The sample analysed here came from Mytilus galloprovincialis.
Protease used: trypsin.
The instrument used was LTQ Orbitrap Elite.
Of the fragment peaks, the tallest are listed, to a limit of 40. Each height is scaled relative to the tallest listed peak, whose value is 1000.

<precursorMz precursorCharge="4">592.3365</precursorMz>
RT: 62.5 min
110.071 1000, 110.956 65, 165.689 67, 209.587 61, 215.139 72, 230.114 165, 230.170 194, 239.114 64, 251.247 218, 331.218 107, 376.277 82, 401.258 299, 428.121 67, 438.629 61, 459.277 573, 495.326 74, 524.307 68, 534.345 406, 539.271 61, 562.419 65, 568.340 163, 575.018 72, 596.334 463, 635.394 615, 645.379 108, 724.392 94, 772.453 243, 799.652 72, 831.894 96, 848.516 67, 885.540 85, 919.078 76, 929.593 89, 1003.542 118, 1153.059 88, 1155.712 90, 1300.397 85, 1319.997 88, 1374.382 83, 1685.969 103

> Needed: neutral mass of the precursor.
That works out to 2365.317 Da: (m/z − 1.00728) × 4.

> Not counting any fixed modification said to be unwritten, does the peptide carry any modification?
Yes (a TMT 6/10/11-plex tag on the N-terminus and a TMT 6/10/11-plex tag on K17).

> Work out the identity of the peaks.
110.071 is Imm-H; 635.394 is y4; 459.277 is b2; 596.334 is b3; 534.345 is y3; 772.453 is y5; 230.170 is intact tag; 230.114 is TQ internal; 568.340 is a3; 331.218 is b1; 724.392 is b4; 885.540 is y6; 376.277 is y1; 215.139 is TI internal; 239.114 is HT internal

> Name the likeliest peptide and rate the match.
[+229.1629]-TQHQNTITQVTIHTGTK[+229.1629]
Probability: 99%
Other candidates: none

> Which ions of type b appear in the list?
b1, b2, b3 and b4.